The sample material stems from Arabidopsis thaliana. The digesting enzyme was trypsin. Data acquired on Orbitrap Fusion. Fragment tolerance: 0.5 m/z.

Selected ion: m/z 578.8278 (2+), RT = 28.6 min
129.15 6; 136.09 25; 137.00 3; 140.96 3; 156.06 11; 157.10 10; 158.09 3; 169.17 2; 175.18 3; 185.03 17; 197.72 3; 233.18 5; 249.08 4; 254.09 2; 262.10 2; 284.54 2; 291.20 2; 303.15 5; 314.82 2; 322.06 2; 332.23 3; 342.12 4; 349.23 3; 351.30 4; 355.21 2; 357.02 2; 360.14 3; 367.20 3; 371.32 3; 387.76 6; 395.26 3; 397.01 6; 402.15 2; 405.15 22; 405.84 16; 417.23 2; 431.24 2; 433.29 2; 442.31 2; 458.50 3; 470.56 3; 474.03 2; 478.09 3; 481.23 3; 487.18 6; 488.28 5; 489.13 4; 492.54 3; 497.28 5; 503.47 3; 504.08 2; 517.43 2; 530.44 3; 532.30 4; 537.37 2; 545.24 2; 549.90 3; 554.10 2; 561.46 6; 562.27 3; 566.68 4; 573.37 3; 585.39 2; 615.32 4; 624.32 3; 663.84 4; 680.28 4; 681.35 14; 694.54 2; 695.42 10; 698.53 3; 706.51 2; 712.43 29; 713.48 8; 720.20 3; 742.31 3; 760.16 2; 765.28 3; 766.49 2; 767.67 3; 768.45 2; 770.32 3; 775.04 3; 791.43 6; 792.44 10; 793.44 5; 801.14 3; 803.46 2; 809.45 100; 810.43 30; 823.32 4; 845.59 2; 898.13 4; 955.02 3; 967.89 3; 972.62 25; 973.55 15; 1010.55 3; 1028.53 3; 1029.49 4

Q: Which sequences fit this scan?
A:
- ALYPPRPTNK - almost certain, 99%

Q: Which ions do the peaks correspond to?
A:
809.45,y7
810.43,y7 isotope
712.43,y6
972.62,y8
136.09,imm. Y
405.15,y7 2+
185.03,b2
973.55,y8 isotope
681.35,b6-NH3
792.44,y7-NH3
695.42,y6-NH3
713.48,y6 isotope
791.43,y7-H2O
793.44,y7-NH3 isotope
615.32,y5
698.53,b6
1010.55,b9
417.23,a4

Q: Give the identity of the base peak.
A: m/z 809.45 is identified as y7, representing the last 7 residues (PPRPTNK), charge 1+.

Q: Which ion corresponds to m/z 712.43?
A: Ion: y6. m/z: 712.43. Corresponds to the last 6 residues (PRPTNK), charge 1+.

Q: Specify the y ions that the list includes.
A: y5, y6, y7 and y8.